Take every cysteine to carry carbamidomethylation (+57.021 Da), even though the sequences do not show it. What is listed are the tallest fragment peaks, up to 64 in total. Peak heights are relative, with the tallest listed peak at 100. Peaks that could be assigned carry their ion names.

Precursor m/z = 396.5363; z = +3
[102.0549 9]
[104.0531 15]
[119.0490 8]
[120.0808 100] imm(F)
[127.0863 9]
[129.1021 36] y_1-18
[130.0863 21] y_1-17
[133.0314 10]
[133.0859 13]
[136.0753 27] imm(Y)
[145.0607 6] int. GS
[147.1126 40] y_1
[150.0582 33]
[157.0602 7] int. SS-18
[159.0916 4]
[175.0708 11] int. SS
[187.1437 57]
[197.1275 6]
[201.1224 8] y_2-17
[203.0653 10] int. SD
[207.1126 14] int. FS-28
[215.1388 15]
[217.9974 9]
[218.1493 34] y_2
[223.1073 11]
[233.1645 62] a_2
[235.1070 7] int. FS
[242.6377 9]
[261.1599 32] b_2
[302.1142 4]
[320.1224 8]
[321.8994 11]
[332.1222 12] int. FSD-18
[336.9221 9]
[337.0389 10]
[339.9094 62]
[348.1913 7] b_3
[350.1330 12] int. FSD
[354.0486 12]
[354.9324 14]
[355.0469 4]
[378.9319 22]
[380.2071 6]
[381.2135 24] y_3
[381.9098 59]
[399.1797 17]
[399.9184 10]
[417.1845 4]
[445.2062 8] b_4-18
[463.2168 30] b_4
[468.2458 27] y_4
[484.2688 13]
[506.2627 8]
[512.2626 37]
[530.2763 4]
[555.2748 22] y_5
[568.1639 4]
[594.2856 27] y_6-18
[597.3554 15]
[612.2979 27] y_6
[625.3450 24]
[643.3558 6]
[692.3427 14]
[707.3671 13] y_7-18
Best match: LFSDLGSSYAK - 99%
Modified residues: none; Theoretical neutral mass: 1186.5870 Da; Precursor error: +0.1 ppm; Cleavages seen: 9 of 10; Protein: Protein FAM3D (FAM3D, Q96BQ1); Precursor neutral mass: 1186.587 Da; Residues the ladder does not order: L1-F2

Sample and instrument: In terms of species, the sample is from Homo sapiens. Conditions of this sample: material: colorectal tissue, microdissected cells (FFPE); clinical group: normal mucosa. The protease here was trypsin. The method of fragmentation was HCD.